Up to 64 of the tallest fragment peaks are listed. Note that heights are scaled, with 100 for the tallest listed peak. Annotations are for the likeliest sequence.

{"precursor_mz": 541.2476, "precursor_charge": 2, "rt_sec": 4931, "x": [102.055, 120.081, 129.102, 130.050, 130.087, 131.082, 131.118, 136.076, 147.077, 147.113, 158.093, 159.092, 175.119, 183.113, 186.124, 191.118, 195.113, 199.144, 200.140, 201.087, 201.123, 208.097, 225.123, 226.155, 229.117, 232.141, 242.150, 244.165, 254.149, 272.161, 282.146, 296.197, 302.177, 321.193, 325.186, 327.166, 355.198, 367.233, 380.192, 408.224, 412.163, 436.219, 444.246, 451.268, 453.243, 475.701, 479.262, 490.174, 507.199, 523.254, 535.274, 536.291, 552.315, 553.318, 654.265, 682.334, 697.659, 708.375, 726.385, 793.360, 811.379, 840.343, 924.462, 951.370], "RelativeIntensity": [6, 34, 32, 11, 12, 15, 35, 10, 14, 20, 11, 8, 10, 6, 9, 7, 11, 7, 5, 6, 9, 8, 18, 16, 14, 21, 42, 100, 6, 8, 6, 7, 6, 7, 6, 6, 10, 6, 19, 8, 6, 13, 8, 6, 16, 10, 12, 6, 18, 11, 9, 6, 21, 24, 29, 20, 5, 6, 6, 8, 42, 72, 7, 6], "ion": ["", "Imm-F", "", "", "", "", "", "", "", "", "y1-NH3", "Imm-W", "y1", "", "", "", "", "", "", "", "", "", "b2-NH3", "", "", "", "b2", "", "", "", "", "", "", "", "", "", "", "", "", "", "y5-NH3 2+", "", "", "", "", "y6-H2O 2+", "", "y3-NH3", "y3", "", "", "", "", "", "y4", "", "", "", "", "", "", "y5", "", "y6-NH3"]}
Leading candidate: LQWFC[+57.0215]D[+57.0215]R
P(correct): 60%

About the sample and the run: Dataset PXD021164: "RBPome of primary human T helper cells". Sampled organism(s): Homo sapiens. Sample details: material: CD4+ T helper cells (TH0 culture); treatment: UV crosslinking; extract: oligo-dT RNA interactome capture eluate, RNase treated. Enzymatic digestion was performed using trypsin. The fragmentation method was HCD, and the measurements were made on Q Exactive HF.